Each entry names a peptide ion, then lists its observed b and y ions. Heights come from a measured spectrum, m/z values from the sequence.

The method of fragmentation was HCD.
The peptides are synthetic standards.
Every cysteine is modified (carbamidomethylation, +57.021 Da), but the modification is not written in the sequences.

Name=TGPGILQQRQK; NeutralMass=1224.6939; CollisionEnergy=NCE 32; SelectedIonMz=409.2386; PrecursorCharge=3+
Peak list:
147.1128  9 y1+
159.0764  33 b2+
275.1714  3 y2+
280.1692  2 y4++
313.1506  1 b4+
344.1985  7 y5++
400.7405  43 y6++
426.2347  1 b5+
431.2725  12 y3+
457.2825  18 y7++
485.7932  100 y8++
534.3196  53 y9++
559.3311  33 y4+
562.8304  21 y10++
687.3896  54 y5+
800.4737  66 y6+
913.5578  7 y7+
970.5792  22 y8+

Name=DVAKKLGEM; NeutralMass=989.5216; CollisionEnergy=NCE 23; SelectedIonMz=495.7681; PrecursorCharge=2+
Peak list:
150.0583  47 y1+
215.1026  51 b2+
279.1009  3 y2+
286.1397  14 b3+
336.1224  3 y3+
388.7204  99 y7++
421.2425  19 b8++
438.2546  57 y8++
449.2065  5 y4+
542.3297  6 b5+
577.3014  23 y5+
655.4138  11 b6+
705.3964  30 y6+
712.4352  6 b7+
776.4335  100 y7+
841.4778  9 b8+

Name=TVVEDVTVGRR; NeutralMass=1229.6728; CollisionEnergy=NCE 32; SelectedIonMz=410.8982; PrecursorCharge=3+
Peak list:
175.1190  12 y1+
194.6244  1 y3++
201.1234  21 b2+
244.1586  1 y4++
294.6824  3 y5++
300.1918  1 b3+
331.2201  1 y2+
344.2166  31 y6++
388.2415  3 y3+
401.7301  15 y7++
466.2514  28 y8++
487.3099  3 y4+
515.7856  100 y9++
544.2613  1 b5+
565.3198  8 y10++
588.3576  5 y5+
643.3297  1 b6+
687.4260  2 y6+
802.4530  3 y7+
931.4955  1 y8+

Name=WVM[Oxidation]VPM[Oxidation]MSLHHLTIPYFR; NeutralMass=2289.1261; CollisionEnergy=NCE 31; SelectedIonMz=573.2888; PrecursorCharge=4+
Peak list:
175.1190  13 y1+
291.6554  38 y4++
322.1874  9 y2+
433.1904  21 b3+
485.2507  15 y3+
523.7927  9 y8++
532.2588  13 b4+
582.3035  100 y4+
586.9655  11 y14+++
592.3222  6 y9++
629.3116  3 b5+
692.3802  12 y11++
695.3875  10 y5+
757.9005  12 y12++
796.4352  12 y6+
879.9446  14 y14++
909.5193  10 y7+

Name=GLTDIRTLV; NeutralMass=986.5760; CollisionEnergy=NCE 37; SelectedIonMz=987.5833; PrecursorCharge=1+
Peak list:
171.1128  16 b2+
231.1703  2 y2+
272.1605  5 b3+
332.2180  2 y3+
387.1874  20 b4+
488.3191  7 y4+
500.2715  4 b5+
601.4032  100 y5+
656.3726  11 b6+
716.4301  3 y6+
757.4203  2 b7+
817.4778  1 y7+
870.5043  3 b8+

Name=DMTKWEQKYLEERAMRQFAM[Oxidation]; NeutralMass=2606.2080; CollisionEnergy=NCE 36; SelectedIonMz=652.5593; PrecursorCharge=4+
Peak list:
166.0532  41 y1+
237.0903  14 y2+
247.0747  57 b2+
348.1224  19 b3+
476.2173  5 b4+
513.7522  10 y8++
563.6131  7 y13+++
578.2735  43 y9++
605.7817  5 b9++
606.2993  7 y14+++
642.7948  27 y10++
647.3062  2 b15+++
662.2966  12 b5+
699.3369  69 y11++
699.3399  69 b16+++
711.3399  26 y16+++
754.0382  18 y17+++
780.8685  100 y12++
787.7208  32 y18+++
791.3392  14 b6+
831.4009  2 y19+++
844.9160  25 y13++
870.3961  4 y7+
908.9453  14 y14++
919.3978  4 b7+
973.4666  18 y15++
1026.4972  7 y8+
1047.4928  2 b8+
1066.5062  18 y16++